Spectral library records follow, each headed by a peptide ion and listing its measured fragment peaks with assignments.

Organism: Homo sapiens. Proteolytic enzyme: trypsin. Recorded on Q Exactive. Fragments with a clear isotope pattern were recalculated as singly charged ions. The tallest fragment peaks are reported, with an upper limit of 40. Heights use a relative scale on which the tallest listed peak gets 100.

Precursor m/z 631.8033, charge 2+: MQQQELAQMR
m/z=143.12, i=20
m/z=147.11, i=5
m/z=149.07, i=15
m/z=171.11, i=16
m/z=175.12, i=14, assignment=y1+
m/z=239.11, i=5
m/z=240.10, i=5, assignment=int. QE-H2O
m/z=243.08, i=14, assignment=b2-NH3+
m/z=244.16, i=40
m/z=257.12, i=7, assignment=int. QQ
m/z=258.11, i=4, assignment=int. QE
m/z=260.10, i=38, assignment=b2+
m/z=357.25, i=4
m/z=368.15, i=6
m/z=369.14, i=8
m/z=434.22, i=13, assignment=y3+
m/z=493.24, i=8, assignment=y8-H2O++
m/z=505.25, i=49, assignment=y4+
m/z=560.28, i=15
m/z=606.26, i=4
m/z=609.26, i=4
m/z=614.79, i=6
m/z=615.32, i=5
m/z=618.34, i=31, assignment=y5+
m/z=659.34, i=7
m/z=667.34, i=7
m/z=747.38, i=34, assignment=y6+
m/z=820.93, i=4
m/z=858.41, i=6, assignment=y7-NH3+
m/z=875.43, i=47, assignment=y7+
m/z=897.40, i=6
m/z=900.52, i=4
m/z=964.50, i=5
m/z=985.48, i=7, assignment=y8-H2O+
m/z=986.47, i=17, assignment=y8-NH3+
m/z=1003.49, i=100, assignment=y8+
m/z=1113.54, i=12, assignment=y9-H2O+
m/z=1114.51, i=11
m/z=1267.55, i=8
m/z=1721.75, i=44
Confidence: secure